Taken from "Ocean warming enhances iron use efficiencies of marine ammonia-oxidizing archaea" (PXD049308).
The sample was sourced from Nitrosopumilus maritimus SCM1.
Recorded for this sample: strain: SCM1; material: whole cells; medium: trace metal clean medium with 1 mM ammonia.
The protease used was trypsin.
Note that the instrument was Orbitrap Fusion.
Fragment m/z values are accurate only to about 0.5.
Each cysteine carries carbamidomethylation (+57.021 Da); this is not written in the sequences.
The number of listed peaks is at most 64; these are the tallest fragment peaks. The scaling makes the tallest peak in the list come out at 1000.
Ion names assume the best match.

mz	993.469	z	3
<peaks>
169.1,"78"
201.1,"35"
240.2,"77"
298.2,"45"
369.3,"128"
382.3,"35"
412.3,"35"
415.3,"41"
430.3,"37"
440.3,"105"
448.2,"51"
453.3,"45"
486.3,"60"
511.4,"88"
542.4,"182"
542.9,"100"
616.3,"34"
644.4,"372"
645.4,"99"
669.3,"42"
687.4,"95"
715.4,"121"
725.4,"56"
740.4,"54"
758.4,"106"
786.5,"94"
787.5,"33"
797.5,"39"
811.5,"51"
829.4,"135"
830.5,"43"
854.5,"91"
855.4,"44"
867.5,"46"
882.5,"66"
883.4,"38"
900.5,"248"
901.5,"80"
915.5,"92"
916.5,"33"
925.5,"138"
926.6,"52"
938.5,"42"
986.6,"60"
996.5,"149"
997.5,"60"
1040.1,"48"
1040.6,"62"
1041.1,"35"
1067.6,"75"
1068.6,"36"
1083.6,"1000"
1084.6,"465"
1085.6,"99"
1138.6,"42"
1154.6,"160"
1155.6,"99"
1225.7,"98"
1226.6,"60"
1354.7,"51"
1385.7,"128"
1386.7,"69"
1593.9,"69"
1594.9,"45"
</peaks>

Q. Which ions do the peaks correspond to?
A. 644.4 -> y6; 715.4 -> y7; 786.5 -> y8; 915.5 -> y9; 986.6 -> y10; 1083.6 -> y11; 542.4 -> y11^2+; 1154.6 -> y12; 1225.7 -> y13; 1354.7 -> y14; 1593.9 -> y17; 797.5 -> y17^2+; 1040.1 -> y22^2+; 448.2 -> b5; 616.3 -> b7; 687.4 -> b8; 758.4 -> b9; 829.4 -> b10; 900.5 -> b11; 1385.7 -> b16; 430.3 -> b5-H2O; 669.3 -> b8-H2O; 811.5 -> b10-H2O; 882.5 -> b11-H2O; 645.4 -> y6 M+1; 787.5 -> y8 M+1; 830.5 -> b10 M+1; 883.4 -> b11-H2O M+1; 901.5 -> b11 M+1; 916.5 -> y9 M+1; 1084.6 -> y11 M+1; 1155.6 -> y12 M+1; 1226.6 -> y13 M+1; 1386.7 -> b16 M+1; 1594.9 -> y17 M+1

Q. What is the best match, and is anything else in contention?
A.
  SSSDAPAAAAAPTTDAPAAEAAPAEAAPAAEEK (99%)

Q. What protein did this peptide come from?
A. Small ribosomal subunit protein uS13 (rps13, A9A437), residues 160 to 192.